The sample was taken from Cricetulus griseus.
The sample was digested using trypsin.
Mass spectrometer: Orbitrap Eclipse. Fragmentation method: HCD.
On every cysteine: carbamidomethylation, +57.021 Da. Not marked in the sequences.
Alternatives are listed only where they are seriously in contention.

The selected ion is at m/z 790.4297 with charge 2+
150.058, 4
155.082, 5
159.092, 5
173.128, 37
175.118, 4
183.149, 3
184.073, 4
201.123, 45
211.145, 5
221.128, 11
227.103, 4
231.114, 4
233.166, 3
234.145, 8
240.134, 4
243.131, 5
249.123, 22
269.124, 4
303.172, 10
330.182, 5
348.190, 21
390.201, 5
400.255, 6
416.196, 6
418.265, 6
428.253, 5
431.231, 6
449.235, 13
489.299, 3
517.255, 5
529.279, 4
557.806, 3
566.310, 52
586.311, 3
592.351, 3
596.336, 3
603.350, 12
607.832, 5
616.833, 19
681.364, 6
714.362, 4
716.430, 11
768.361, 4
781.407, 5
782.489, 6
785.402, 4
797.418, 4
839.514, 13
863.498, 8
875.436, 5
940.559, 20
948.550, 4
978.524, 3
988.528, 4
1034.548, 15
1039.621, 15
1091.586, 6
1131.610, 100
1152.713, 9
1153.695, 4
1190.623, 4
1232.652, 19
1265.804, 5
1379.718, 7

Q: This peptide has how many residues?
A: It has 15 residues.

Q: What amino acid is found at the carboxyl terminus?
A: K, that is, lysine.

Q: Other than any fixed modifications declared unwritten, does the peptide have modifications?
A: No modification to report.

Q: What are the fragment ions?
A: y2+ = 234.15, y4+ = 418.27, y5+ = 489.30, y6+ = 603.35, y7+ = 716.43, y8+ = 863.50, y10+ = 1034.55, y11+ = 1131.61, y11++ = 566.31, y12+ = 1232.65, y12++ = 616.83, y13+ = 1379.72, b2+ = 201.12, b3+ = 348.19, b4+ = 449.24, y4-H2O+ = 400.26, y6-NH3+ = 586.31, y11-NH3++ = 557.81, y12-H2O++ = 607.83, y13-H2O++ = 681.36, b3-H2O+ = 330.18, b4-H2O+ = 431.23, a2+ = 173.13, precursor-H2O++ = 781.41, internal-PG = 155.08, internal-FT-CO = 221.13, internal-FT-H2O = 231.11, internal-FT = 249.12, internal-PGN = 269.12, internal-PGNFI = 529.28

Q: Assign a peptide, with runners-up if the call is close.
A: SLFTPGNFINAALSK
Conf.: fairly confident

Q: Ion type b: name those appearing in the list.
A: b2, b3 and b4.

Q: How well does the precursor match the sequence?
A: Since the calculated m/z is 790.4276, the error works out to +2.7 ppm.

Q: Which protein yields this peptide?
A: Nuclear pore complex protein Nup160 (Nup160, A0A8C2MZK6), residues 426 to 440.